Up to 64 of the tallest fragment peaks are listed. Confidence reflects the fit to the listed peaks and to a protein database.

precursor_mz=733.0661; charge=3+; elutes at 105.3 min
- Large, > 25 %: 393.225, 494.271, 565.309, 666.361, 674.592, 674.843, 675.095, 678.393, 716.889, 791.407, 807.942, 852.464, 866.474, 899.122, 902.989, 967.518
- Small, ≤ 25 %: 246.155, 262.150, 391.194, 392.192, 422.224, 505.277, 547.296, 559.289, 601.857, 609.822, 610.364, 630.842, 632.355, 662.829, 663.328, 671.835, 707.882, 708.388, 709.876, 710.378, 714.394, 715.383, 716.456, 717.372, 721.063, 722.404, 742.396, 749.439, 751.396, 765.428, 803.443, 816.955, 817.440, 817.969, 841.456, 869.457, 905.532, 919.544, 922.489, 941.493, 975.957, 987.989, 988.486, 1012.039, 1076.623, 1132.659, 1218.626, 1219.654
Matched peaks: y5+ 565.309 | y4+ 494.271 | y3+ 393.225 | y8+ 866.474 | y6+ 678.393 | y7+ 765.428 | y5-H2O+ 547.296 | b12+ 1218.626 | y2+ 246.155
Top candidate: PIETPEGPNIGLITSLATFAR (strong, 90%)
Modified residues: none
Precursor error: -1.2 ppm
Explained intensity: 19%
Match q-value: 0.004
Stretches of unproven order: P1-L12, A20-R21

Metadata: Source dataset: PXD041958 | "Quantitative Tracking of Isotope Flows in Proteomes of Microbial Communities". Sample details: organism: acid mine drainage microbial community; material: biofilm; time: time point 0; setting: laboratory bioreactor, 40 °C, aerobic. The digestion used trypsin. Instrument and fragmentation method: LTQ Orbitrap Velos, CID.